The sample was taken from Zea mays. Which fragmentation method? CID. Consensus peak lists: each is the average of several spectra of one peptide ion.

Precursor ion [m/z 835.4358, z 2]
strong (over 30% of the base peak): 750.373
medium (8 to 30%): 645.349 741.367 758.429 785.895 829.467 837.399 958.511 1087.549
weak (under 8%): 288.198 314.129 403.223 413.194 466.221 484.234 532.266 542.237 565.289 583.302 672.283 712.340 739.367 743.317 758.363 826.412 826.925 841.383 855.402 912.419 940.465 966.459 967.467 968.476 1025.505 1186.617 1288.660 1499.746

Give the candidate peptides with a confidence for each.
  VAPDTVEEALLEDIR | very high, 99%

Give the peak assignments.
y13++ 750.373, y9 1087.549, y6 758.429, y5 645.349, y7 829.467, y14++ 785.895, y8 958.511, y13-H2O++ 741.367, b6-H2O 565.289, y4 532.266, b6 583.302, int PDTV 413.194, b8 841.383, y10 1186.617, y2 288.198, int PDT 314.129, int PDTVE 542.237, p-H2O++ 826.412, y3 403.223, b5 484.234, b9 912.419, b7 712.340, b10 1025.505, b5-H2O 466.221, y13 1499.746, p-H2O++ isotope 826.925